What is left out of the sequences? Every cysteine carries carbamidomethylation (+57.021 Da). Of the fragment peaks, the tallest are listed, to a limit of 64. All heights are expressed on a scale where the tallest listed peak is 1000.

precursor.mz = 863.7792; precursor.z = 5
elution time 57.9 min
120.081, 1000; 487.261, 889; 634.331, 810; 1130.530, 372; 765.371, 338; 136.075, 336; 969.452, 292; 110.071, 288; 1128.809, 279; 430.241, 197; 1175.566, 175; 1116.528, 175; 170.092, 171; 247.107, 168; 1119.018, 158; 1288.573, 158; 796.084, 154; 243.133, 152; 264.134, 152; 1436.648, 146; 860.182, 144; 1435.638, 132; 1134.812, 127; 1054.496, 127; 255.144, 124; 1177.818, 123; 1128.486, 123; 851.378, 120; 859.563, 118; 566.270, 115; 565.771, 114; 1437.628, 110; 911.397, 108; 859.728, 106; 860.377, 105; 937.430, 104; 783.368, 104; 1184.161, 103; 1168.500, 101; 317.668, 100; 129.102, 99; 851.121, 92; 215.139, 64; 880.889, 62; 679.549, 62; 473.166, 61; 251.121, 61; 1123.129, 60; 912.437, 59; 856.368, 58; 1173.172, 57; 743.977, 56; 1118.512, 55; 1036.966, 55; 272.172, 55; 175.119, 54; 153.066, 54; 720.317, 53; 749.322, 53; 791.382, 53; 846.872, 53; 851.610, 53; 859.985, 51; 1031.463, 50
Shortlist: {"[+43.0058]-QYDTYGEEGLKDGHQSSHGDIFSHFFGDFGFMFGGTPR as its M+1 isotope": "90%"}
Modified residues: carbamylation on the N-terminus
Share of listed intensity explained: 57%
Bond coverage: 14 of 37
Species: Homo sapiens
Observed mass: 4313.860 Da (M+1 peak)
Order taken from the database: Q1-D12, G13-S23, G27-D28, G35-T36
Fragment annotation:
120.081, 1000 <imm(F)>; 487.261, 889 <y5>; 634.331, 810 <y6>; 1130.530, 372 <unassigned>; 765.371, 338 <y7>; 136.075, 336 <imm(Y)>; 969.452, 292 <y9>; 110.071, 288 <imm(H)>; 1128.809, 279 <unassigned>; 430.241, 197 <y4>; 1175.566, 175 <unassigned>; 1116.528, 175 <y10>; 170.092, 171 <unassigned>; 247.107, 168 <unassigned>; 1119.018, 158 <unassigned>; 1288.573, 158 <y12>; 796.084, 154 <unassigned>; 243.133, 152 <unassigned>; 264.134, 152 <unassigned>; 1436.648, 146 <y26++>; 860.182, 144 <p-NH3^5>; 1435.638, 132 <y13>; 1134.812, 127 <b30+++>; 1054.496, 127 <unassigned>; 255.144, 124 <y2-NH3>; 1177.818, 123 <unassigned>; 1128.486, 123 <unassigned>; 851.378, 120 <y15-H2O++>; 859.563, 118 <unassigned>; 566.270, 115 <unassigned>; 565.771, 114 <unassigned>; 1437.628, 110 <unassigned>; 911.397, 108 <b24+++>; 859.728, 106 <unassigned>; 860.377, 105 <y15++>; 937.430, 104 <unassigned>; 783.368, 104 <unassigned>; 1184.161, 103 <unassigned>; 1168.500, 101 <unassigned>; 317.668, 100 <y6++>; 129.102, 99 <unassigned>; 851.121, 92 <unassigned>; 215.139, 64 <unassigned>; 880.889, 62 <unassigned>; 679.549, 62 <unassigned>; 473.166, 61 <unassigned>; 251.121, 61 <unassigned>; 1123.129, 60 <unassigned>; 912.437, 59 <y8>; 856.368, 58 <unassigned>; 1173.172, 57 <unassigned>; 743.977, 56 <unassigned>; 1118.512, 55 <unassigned>; 1036.966, 55 <unassigned>; 272.172, 55 <y2>; 175.119, 54 <y1>; 153.066, 54 <unassigned>; 720.317, 53 <unassigned>; 749.322, 53 <unassigned>; 791.382, 53 <unassigned>; 846.872, 53 <unassigned>; 851.610, 53 <unassigned>; 859.985, 51 <p-H2O^5>; 1031.463, 50 <unassigned>

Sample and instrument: Sample species: Homo sapiens. Proteolysis: trypsin. How were the ions fragmented? By HCD.